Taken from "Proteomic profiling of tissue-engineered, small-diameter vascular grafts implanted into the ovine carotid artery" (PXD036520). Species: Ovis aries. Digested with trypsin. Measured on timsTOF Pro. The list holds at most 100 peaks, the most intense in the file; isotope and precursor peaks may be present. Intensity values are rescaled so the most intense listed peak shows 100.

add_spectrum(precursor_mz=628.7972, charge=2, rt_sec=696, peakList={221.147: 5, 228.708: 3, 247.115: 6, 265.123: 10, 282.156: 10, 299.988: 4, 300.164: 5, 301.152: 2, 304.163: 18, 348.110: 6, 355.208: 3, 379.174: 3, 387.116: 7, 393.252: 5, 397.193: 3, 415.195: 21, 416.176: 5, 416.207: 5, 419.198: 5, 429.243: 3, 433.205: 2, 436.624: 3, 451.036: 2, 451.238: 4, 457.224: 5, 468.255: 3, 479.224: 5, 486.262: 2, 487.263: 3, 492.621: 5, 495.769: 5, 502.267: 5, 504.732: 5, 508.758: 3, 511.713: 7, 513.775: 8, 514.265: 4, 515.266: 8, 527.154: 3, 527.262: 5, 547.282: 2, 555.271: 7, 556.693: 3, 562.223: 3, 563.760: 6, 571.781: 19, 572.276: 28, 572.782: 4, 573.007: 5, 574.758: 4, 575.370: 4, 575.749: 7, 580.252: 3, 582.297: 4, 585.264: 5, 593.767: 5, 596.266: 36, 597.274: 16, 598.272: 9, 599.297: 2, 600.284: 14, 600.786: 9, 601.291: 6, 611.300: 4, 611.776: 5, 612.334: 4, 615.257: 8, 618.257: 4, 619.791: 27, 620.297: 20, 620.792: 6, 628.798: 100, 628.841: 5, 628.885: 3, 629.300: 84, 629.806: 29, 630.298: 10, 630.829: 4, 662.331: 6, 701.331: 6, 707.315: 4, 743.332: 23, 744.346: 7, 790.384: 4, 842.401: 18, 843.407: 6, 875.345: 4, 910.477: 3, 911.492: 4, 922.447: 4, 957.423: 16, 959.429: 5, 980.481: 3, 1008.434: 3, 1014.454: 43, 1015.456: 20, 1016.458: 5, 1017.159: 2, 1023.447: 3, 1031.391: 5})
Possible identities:
1. GGKGDVFYEER | 0.99
Chemical formula: C55H81N15O19; Monoisotopic mass: 1255.5833 Da; Matched intensity: 62%; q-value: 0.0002; Precursor neutral mass: 1255.580 Da
Fragment assignments:
* 628.798 = parent++
* 629.300 = parent++ iso1
* 1014.454 = y_8
* 596.266 = y_4
* 629.806 = parent++ iso2
* 619.791 = parent-H2O++
* 743.332 = y_5
* 415.195 = b_5
* 620.297 = parent-H2O++ iso1
* 1015.456 = y_8 iso1
* 571.781 = y_9++
* 842.401 = y_6
* 304.163 = y_2
* 597.274 = y_4 iso1
* 957.423 = y_7
* 600.284 = y_10++
* 282.156 = b_4-H2O
* 600.786 = y_10++ iso1
* 598.272 = y_4 iso2
* 601.291 = y_10++ iso2
* 843.407 = y_6 iso1
* 300.164 = b_4
* 416.176 = y_3-NH3
* 479.224 = y_7++
* 1016.458 = y_8 iso2
* 514.265 = b_6
* 301.152 = internal KGD
* 433.205 = y_3